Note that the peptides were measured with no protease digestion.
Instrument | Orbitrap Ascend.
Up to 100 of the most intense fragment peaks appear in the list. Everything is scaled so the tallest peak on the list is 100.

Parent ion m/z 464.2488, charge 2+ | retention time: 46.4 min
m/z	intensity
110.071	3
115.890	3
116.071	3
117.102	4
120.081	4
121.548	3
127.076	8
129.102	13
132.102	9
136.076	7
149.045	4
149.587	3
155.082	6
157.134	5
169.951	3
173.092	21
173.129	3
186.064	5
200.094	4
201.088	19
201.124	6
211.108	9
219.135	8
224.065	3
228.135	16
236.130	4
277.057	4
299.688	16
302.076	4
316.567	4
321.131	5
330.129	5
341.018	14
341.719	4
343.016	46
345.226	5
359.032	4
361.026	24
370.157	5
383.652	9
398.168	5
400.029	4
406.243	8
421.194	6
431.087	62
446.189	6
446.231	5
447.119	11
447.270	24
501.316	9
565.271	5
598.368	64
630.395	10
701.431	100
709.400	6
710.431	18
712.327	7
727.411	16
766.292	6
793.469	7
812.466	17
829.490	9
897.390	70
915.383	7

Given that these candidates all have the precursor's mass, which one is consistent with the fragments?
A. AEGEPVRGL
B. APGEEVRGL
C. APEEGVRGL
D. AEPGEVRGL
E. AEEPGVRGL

Option E. How many b and y ions does each candidate match? 4 for A, 2 for B, 3 for C, 4 for D and 8 for E.

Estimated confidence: very high
Fragment ions:
y1 +L: 132.102
y3 +RG: 345.226
y5 +GV: 501.316
y6 +P: 598.368
y6 2+: 299.688
y7 +E: 727.411
b2 +AE: 201.088
b3 +E: 330.129
y7-H2O: 709.400
a2: 173.092